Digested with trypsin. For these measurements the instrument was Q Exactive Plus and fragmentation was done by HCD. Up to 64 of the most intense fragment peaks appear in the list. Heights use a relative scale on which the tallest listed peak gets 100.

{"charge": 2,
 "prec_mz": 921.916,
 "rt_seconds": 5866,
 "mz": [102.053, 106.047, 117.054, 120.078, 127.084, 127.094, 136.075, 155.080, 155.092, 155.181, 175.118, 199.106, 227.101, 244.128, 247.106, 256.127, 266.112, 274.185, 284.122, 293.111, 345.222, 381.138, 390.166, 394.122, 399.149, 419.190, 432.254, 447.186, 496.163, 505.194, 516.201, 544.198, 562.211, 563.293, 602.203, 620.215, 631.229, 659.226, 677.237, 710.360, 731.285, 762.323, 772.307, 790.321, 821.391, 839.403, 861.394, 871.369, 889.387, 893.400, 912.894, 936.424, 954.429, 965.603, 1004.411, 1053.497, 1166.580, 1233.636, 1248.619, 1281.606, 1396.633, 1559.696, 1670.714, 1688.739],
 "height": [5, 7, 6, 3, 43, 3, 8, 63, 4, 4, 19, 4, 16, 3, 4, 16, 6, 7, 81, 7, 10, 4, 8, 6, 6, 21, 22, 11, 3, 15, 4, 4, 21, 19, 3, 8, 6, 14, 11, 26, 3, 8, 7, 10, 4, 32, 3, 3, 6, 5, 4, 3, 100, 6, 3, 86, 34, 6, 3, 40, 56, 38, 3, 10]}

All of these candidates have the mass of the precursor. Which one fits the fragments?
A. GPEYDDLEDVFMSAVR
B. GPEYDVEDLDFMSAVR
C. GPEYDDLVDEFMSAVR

Candidate C.

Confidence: 0.99
Assigned peaks:
102.053 imm E
120.078 imm F
127.084 a2
136.075 imm Y
155.080 b2
175.118 y1
199.106 internal PE-CO
227.101 internal PE
256.127 a3
266.112 b3-H2O
274.185 y2
284.122 b3
293.111 internal EY
345.222 y3
390.166 internal PEY
394.122 internal YDD
419.190 a4
432.254 y4
447.186 b4
544.198 b5-H2O
562.211 b5
563.293 y5
620.215 internal PEYDD
659.226 b6-H2O
677.237 b6
710.360 y6
762.323 a7
772.307 b7-H2O
790.321 b7
821.391 y7-H2O
839.403 y7
861.394 a8
871.369 b8-H2O
889.387 b8
893.400 y15^2
936.424 y8-H2O
954.429 y8
1004.411 b9
1053.497 y9
1166.580 y10
1281.606 y11
1396.633 y12
1559.696 y13
1670.714 y14-H2O
1688.739 y14